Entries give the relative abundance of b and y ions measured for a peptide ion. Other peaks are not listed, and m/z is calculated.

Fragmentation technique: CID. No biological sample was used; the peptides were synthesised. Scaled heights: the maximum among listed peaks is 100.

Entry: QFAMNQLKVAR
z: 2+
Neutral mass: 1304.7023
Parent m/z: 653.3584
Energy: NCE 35
moz 1030.583; y 100; label y9
moz 515.795; y 84; label y9^2
moz 828.505; y 81; label y7
moz 345.224; y 80; label y3
moz 589.329; y 69; label y10^2
moz 473.319; y 65; label y4
moz 959.545; y 58; label y8
moz 586.404; y 55; label y5
moz 246.156; y 45; label y2
moz 347.171; y 42; label b3
moz 714.462; y 33; label y6
moz 1131.598; y 32; label b10
moz 480.276; y 26; label y8^2
moz 961.492; y 24; label b8
moz 1060.561; y 19; label b9
moz 276.134; y 18; label b2
moz 478.212; y 16; label b4
moz 530.784; y 15; label b9^2
moz 592.255; y 13; label b5
moz 833.397; y 12; label b7
moz 566.303; y 10; label b10^2
moz 414.756; y 10; label y7^2
moz 481.250; y 8; label b8^2
moz 1177.651; y 7; label y10
moz 720.313; y 1; label b6
$$$$

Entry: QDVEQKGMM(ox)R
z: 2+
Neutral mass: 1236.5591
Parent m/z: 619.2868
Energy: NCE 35
moz 497.744; y 100; label y8^2
moz 510.216; y 48; label y4
moz 555.258; y 32; label y9^2
moz 766.370; y 27; label y6
moz 895.412; y 15; label y7
moz 638.311; y 13; label y5
moz 343.161; y 11; label b3
moz 472.204; y 9; label b4
moz 383.689; y 8; label y6^2
moz 453.195; y 7; label y3
moz 994.481; y 7; label y8
moz 600.262; y 6; label b5
moz 728.357; y 5; label b6
moz 448.210; y 3; label y7^2
moz 244.093; y 3; label b2
moz 322.154; y 3; label y2
moz 1063.455; y 3; label b9
moz 916.419; y 3; label b8
moz 532.231; y 2; label b9^2
moz 785.379; y 1; label b7
moz 319.659; y 1; label y5^2
moz 1109.508; y 1; label y9
$$$$

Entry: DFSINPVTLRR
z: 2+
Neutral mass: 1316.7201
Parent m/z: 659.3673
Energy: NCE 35
moz 741.473; y 100; label y6
moz 1143.616; y 91; label b10
moz 371.240; y 76; label y6^2
moz 350.135; y 53; label b3
moz 428.262; y 53; label y7^2
moz 855.516; y 50; label y7
moz 263.103; y 36; label b2
moz 545.352; y 33; label y4
moz 644.420; y 32; label y5
moz 331.220; y 13; label y2
moz 444.304; y 13; label y3
moz 577.262; y 11; label b5
moz 463.219; y 10; label b4
moz 874.430; y 6; label b8
moz 968.600; y 5; label y8
moz 572.311; y 5; label b10^2
moz 1055.632; y 5; label y9
moz 674.314; y 3; label b6
moz 773.383; y 3; label b7
moz 987.515; y 2; label b9
$$$$

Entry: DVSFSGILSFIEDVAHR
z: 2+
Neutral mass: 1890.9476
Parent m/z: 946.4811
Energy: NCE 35
moz 1073.537; y 100; label y9
moz 839.433; y 98; label y15^2
moz 839.437; y 98; label y7
moz 1186.621; y 73; label y10
moz 986.505; y 51; label y8
moz 726.353; y 51; label y6
moz 597.310; y 34; label y5
moz 482.283; y 29; label y4
moz 888.968; y 25; label y16^2
moz 1410.679; y 24; label b13
moz 819.425; y 22; label b8
moz 906.457; y 21; label b9
moz 383.215; y 21; label y3
moz 706.341; y 20; label b7
moz 1356.727; y 20; label y12
moz 678.867; y 17; label y12^2
moz 593.257; y 16; label b6
moz 593.814; y 16; label y10^2
moz 722.383; y 16; label y13^2
moz 1443.759; y 14; label y13
moz 1717.843; y 13; label b16
moz 650.356; y 12; label y11^2
moz 795.917; y 11; label y14^2
moz 1299.706; y 10; label y11
moz 536.235; y 10; label b5
moz 1053.525; y 8; label b10
moz 1166.609; y 8; label b11
moz 1295.652; y 7; label b12
moz 312.178; y 7; label y2
moz 859.425; y 5; label b16^2
moz 537.272; y 5; label y9^2
moz 449.203; y 4; label b4
moz 1590.828; y 4; label y14
moz 1509.747; y 4; label b14
moz 493.756; y 2; label y8^2
moz 1580.784; y 2; label b15
moz 302.135; y 2; label b3
moz 1677.859; y 1; label y15
$$$$

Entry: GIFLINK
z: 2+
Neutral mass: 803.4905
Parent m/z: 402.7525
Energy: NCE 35
moz 634.392; y 100; label y5
moz 317.700; y 26; label y5^2
moz 318.181; y 26; label b3
moz 171.113; y 23; label b2
moz 374.240; y 14; label y3
moz 374.242; y 14; label y6^2
moz 487.324; y 14; label y4
moz 431.265; y 10; label b4
moz 544.349; y 6; label b5
moz 261.156; y 5; label y2
moz 658.392; y 2; label b6
moz 244.166; y 1; label y4^2
moz 147.113; y 1; label y1
moz 747.476; y 1; label y6
$$$$

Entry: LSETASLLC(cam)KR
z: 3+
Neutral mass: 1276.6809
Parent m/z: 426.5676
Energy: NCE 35
moz 582.806; y 100; label y10^2
moz 539.290; y 69; label y9^2
moz 474.768; y 21; label y8^2
moz 201.123; y 13; label b2
moz 388.726; y 5; label y6^2
moz 576.329; y 2; label y4
moz 463.245; y 2; label y3
moz 345.210; y 1; label y5^2
moz 288.668; y 1; label y4^2
moz 175.119; y 1; label y1
moz 502.251; y 1; label b5
moz 330.166; y 1; label b3
moz 303.214; y 1; label y2
moz 689.413; y 1; label y5
moz 552.292; y 1; label b10^2
moz 776.445; y 1; label y6
moz 232.126; y 1; label y3^2
moz 847.482; y 1; label y7
moz 702.367; y 1; label b7
moz 431.214; y 1; label b4
moz 948.530; y 1; label y8
moz 152.111; y 1; label y2^2
$$$$

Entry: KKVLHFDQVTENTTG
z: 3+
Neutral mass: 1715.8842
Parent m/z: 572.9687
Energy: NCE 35
moz 770.910; y 100; label b13^2
moz 548.319; y 58; label b9^2
moz 720.386; y 19; label b12^2
moz 663.364; y 7; label b11^2
moz 434.756; y 5; label b7^2
moz 598.843; y 5; label b10^2
moz 821.433; y 4; label b14^2
moz 177.087; y 4; label y2
moz 721.336; y 3; label y7
moz 521.220; y 3; label y5
moz 469.350; y 2; label b4
moz 681.320; y 2; label y12^2
moz 753.477; y 2; label b6
moz 303.708; y 1; label b5^2
moz 622.268; y 1; label y6
moz 377.242; y 1; label b6^2
moz 498.785; y 1; label b8^2
moz 794.902; y 1; label y14^2
moz 278.135; y 1; label y3
moz 849.395; y 1; label y8
moz 392.178; y 1; label y4
moz 606.409; y 1; label b5
moz 868.504; y 1; label b7
moz 356.266; y 1; label b3
moz 964.422; y 1; label y9
moz 624.778; y 1; label y11^2
moz 1111.490; y 1; label y10
moz 235.178; y 1; label b4^2
moz 1095.631; y 1; label b9
moz 257.197; y 1; label b2
moz 996.562; y 1; label b8
moz 1325.721; y 1; label b11
$$$$

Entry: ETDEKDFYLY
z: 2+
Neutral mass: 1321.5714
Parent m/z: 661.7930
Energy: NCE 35
moz 1141.505; y 100; label b9
moz 571.256; y 97; label b9^2
moz 1028.421; y 85; label b8
moz 295.165; y 50; label y2
moz 848.419; y 26; label y6
moz 1092.488; y 17; label y8
moz 865.357; y 16; label b7
moz 458.229; y 12; label y3
moz 514.714; y 12; label b8^2
moz 475.167; y 7; label b4
moz 603.262; y 6; label b5
moz 977.461; y 6; label y7
moz 718.289; y 4; label b6
moz 424.713; y 4; label y6^2
moz 605.297; y 3; label y4
moz 720.324; y 2; label y5
moz 231.098; y 2; label b2
moz 346.124; y 2; label b3
moz 597.272; y 1; label y9^2
moz 489.234; y 1; label y7^2
moz 546.748; y 1; label y8^2
moz 1193.536; y 1; label y9
moz 433.182; y 1; label b7^2
moz 359.648; y 1; label b6^2
$$$$

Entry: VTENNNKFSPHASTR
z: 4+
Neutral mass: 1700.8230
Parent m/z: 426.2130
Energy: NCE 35
moz 534.925; y 100; label y14^3
moz 501.243; y 81; label y13^3
moz 458.229; y 6; label y12^3
moz 420.214; y 6; label y11^3
moz 201.123; y 4; label b2
moz 451.728; y 2; label y8^2
moz 434.236; y 2; label y4
moz 334.677; y 1; label y6^2
moz 382.200; y 1; label y10^3
moz 378.193; y 1; label y7^2
moz 686.839; y 1; label y12^2
moz 363.199; y 1; label y3
moz 400.698; y 1; label b7^2
moz 515.775; y 1; label y9^2
moz 629.818; y 1; label y11^2
moz 558.252; y 1; label b5
moz 517.749; y 1; label b9^2
moz 566.275; y 1; label b10^2
moz 447.218; y 1; label b12^3
moz 175.119; y 1; label y1
moz 286.151; y 1; label y5^2
moz 571.295; y 1; label y5
moz 668.347; y 1; label y6
moz 344.186; y 1; label y9^3
moz 444.209; y 1; label b4
moz 476.229; y 1; label b13^3
moz 217.622; y 1; label y4^2
moz 509.911; y 1; label b14^3
moz 276.167; y 1; label y2
moz 330.166; y 1; label b3
moz 755.379; y 1; label y7
moz 252.465; y 1; label y7^3
moz 474.233; y 1; label b8^2
moz 751.361; y 1; label y13^2
moz 672.295; y 1; label b6
moz 634.805; y 1; label b11^2
moz 223.454; y 1; label y6^3
moz 947.458; y 1; label b8
moz 764.363; y 1; label b14^2
moz 1034.490; y 1; label b9
$$$$

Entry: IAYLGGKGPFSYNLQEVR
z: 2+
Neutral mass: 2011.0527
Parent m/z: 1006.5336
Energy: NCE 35
moz 1309.654; y 100; label y11
moz 1252.632; y 36; label y10
moz 914.473; y 23; label y16^2
moz 832.941; y 21; label y15^2
moz 1551.791; y 17; label y14
moz 776.399; y 16; label y14^2
moz 760.435; y 12; label b8
moz 703.414; y 10; label b7
moz 747.889; y 10; label y13^2
moz 758.416; y 8; label y6
moz 949.992; y 8; label y17^2
moz 921.479; y 8; label y7
moz 719.378; y 8; label y12^2
moz 1494.770; y 7; label y13
moz 575.319; y 5; label b6
moz 1254.652; y 5; label b12
moz 1738.880; y 5; label b16
moz 348.192; y 5; label b3
moz 1437.749; y 5; label y12
moz 644.373; y 4; label y5
moz 1837.948; y 4; label b17
moz 531.289; y 3; label y4
moz 1481.779; y 3; label b14
moz 1091.588; y 3; label b11
moz 518.297; y 2; label b5
moz 403.230; y 2; label y3
moz 461.276; y 2; label b4
moz 1609.837; y 2; label b15
moz 1664.875; y 2; label y15
moz 1155.579; y 2; label y9
moz 741.393; y 2; label b14^2
moz 1368.695; y 1; label b13
moz 805.422; y 1; label b15^2
moz 655.330; y 1; label y11^2
moz 1008.511; y 1; label y8
moz 857.488; y 1; label b9
moz 626.820; y 1; label y10^2
moz 684.851; y 1; label b13^2
moz 919.478; y 1; label b17^2
moz 869.944; y 1; label b16^2
moz 429.248; y 1; label b9^2
moz 578.293; y 1; label y9^2
moz 1827.939; y 1; label y16
moz 546.298; y 1; label b11^2
moz 1898.976; y 1; label y17
$$$$

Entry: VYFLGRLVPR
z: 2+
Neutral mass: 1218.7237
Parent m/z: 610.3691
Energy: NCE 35
moz 948.567; y 100; label b8
moz 272.172; y 37; label y2
moz 484.324; y 36; label y4
moz 263.139; y 34; label b2
moz 410.207; y 28; label b3
moz 479.303; y 27; label y8^2
moz 849.498; y 20; label b7
moz 1045.619; y 19; label b9
moz 736.414; y 19; label b6
moz 560.835; y 14; label y9^2
moz 371.240; y 13; label y3
moz 697.447; y 11; label y6
moz 580.313; y 9; label b5
moz 405.769; y 8; label y7^2
moz 957.599; y 7; label y8
moz 175.119; y 6; label y1
moz 810.531; y 5; label y7
moz 523.292; y 5; label b4
moz 523.313; y 5; label b9^2
moz 474.787; y 3; label b8^2
moz 349.227; y 3; label y6^2
moz 368.711; y 2; label b6^2
moz 640.425; y 2; label y5
moz 320.716; y 2; label y5^2
moz 425.253; y 1; label b7^2
moz 1120.663; y 1; label y9
$$$$